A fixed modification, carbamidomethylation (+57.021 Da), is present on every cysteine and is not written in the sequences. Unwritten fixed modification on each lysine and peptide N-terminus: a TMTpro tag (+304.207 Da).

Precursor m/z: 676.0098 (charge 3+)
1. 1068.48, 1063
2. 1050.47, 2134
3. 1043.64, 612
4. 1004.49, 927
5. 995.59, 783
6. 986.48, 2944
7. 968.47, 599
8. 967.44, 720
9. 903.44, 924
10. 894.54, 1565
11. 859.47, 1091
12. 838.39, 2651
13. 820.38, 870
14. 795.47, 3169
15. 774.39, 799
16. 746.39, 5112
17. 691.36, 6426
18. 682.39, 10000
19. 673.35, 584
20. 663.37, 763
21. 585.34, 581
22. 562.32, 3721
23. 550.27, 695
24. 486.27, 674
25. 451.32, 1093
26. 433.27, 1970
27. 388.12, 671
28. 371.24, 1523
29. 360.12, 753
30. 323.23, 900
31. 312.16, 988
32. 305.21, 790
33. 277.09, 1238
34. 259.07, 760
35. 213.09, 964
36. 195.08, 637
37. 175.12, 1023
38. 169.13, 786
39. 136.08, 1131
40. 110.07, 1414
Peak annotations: 175.12 y_1 +R; 550.27 y_4 +DIM(ox); 746.39 y_6 +PV; 859.47 y_7 +I; 433.27 b_2 +GA; 562.32 b_3 +E; 691.36 b_4 +E; 838.39 b_5 +M(ox); 967.44 b_6 +E; 1068.48 b_7 +T; 371.24 y_3-CH4SO; 486.27 y_4-CH4SO; 585.34 y_5-CH4SO; 682.39 y_6-CH4SO; 795.47 y_7-CH4SO; 894.54 y_8-CH4SO; 995.59 y_9-CH4SO; 673.35 b_4-H2O; 774.39 b_5-CH4SO; 820.38 b_5-H2O; 903.44 b_6-CH4SO; 1004.49 b_7-CH4SO; 1050.47 b_7-H2O; 663.37 a_4; 259.07 EM(ox)-H2O internal; 277.09 EM(ox) internal; 312.16 PVD internal; 305.21 intact tag
Peptide: GAEEM(ox)ETVIPVDIM(ox)R - near certain, 99%
Formula: C79[13C]7H145N19[15N]2O30S2
Monoisotopic mass: 2025.0083 Da
Mass error: -0.4 ppm
Explained intensity: 81%
Bond coverage: 10 of 14
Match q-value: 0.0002
Source protein: Parkinson disease protein 7 homolog (Park7, O88767)
Species: Rattus norvegicus
Measured neutral mass: 2025.008 Da
Order not fixed by the main ion series: G1-A2, P10-V11, D12-M14

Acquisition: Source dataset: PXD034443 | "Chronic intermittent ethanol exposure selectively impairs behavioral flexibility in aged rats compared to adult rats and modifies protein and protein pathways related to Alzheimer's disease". Sample: Rattus norvegicus. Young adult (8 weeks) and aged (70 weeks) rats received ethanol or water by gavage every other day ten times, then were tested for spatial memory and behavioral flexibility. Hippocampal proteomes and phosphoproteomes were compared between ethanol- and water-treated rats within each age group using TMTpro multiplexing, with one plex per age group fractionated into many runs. Sample details: material: hippocampus; time: aged (70 weeks old at start); tmt mix: ethanol gavage and water gavage rats; fraction: 14. The peptides come from proteins digested with trypsin. Spectrometer: Q Exactive HF.